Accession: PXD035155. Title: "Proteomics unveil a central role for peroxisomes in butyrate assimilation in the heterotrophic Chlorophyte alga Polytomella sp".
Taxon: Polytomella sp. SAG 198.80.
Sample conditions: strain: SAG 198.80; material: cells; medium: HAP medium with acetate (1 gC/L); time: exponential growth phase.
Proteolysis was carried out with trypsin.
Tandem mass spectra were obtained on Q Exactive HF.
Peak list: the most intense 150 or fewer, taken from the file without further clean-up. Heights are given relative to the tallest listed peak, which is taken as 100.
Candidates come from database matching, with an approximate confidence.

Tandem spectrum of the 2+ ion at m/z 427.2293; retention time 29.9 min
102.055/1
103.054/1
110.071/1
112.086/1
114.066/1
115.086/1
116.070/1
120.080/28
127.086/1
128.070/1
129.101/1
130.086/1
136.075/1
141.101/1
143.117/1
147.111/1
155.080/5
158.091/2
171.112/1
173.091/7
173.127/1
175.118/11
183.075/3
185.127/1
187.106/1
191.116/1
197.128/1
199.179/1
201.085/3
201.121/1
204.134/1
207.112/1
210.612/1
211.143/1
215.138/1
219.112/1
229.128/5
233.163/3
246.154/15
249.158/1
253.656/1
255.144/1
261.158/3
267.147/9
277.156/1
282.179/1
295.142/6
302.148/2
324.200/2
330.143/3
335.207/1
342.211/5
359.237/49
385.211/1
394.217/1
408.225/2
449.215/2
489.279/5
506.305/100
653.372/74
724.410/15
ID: EAFFLAR, probability 0.99
Elemental formula: C41H60N10O10; Precursor error: -6.3 ppm; Matched intensity: 93%; Backbone bonds with an ion: 6 of 6; Neutral mass: 852.444 Da
Interpreted peaks: 175.118 y1; 246.154 y2; 359.237 y3; 506.305 y4; 253.656 y4 2+; 653.372 y5; 724.410 y6; 201.085 b2; 158.091 y1-NH3; 229.128 y2-NH3; 342.211 y3-NH3; 489.279 y4-NH3; 183.075 b2-H2O; 330.143 b3-H2O; 102.055 a1; 173.091 a2; 185.127 LA internal; 191.116 AF-CO internal; 219.112 AF internal; 233.163 FL-CO internal; 261.158 FL internal; 267.147 FF-CO internal; 295.142 FF internal; 408.225 FFL internal; 112.086 imm R-NH3; 120.080 imm F